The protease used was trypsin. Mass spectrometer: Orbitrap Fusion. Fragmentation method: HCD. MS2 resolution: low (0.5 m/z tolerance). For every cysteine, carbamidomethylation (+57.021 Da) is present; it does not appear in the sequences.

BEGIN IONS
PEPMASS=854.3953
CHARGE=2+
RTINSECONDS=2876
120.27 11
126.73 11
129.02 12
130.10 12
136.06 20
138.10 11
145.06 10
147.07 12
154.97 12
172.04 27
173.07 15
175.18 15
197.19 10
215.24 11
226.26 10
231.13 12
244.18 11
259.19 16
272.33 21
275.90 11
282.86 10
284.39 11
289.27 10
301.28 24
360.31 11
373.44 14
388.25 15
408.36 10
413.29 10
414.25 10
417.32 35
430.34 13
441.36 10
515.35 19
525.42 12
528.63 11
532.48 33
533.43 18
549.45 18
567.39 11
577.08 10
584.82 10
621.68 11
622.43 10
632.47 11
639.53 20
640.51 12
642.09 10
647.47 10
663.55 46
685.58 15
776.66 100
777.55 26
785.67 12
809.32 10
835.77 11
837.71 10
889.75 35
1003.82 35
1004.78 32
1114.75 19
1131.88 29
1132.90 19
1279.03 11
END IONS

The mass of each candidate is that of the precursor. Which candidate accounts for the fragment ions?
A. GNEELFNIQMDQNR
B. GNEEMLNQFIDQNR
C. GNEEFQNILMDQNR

GNEEFQNILMDQNR, listed as C. The matched b and y ions number 10 for A, 9 for B and 15 for C.

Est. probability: 99%
Fragment ions: 120.27 (Imm-F) | 175.18 (y1) | 272.33 (y2-NH3) | 284.39 (b3-NH3) | 289.27 (y2) | 301.28 (b3) | 413.29 (b4-NH3) | 417.32 (y3) | 430.34 (b4) | 515.35 (y4-NH3) | 532.48 (y4) | 549.45 (a5) | 663.55 (y5) | 776.66 (y6) | 777.55 (y6 isotope) | 889.75 (y7) | 1003.82 (y8) | 1114.75 (y9-NH3) | 1131.88 (y9) | 1132.90 (y9 isotope) | 1279.03 (y10)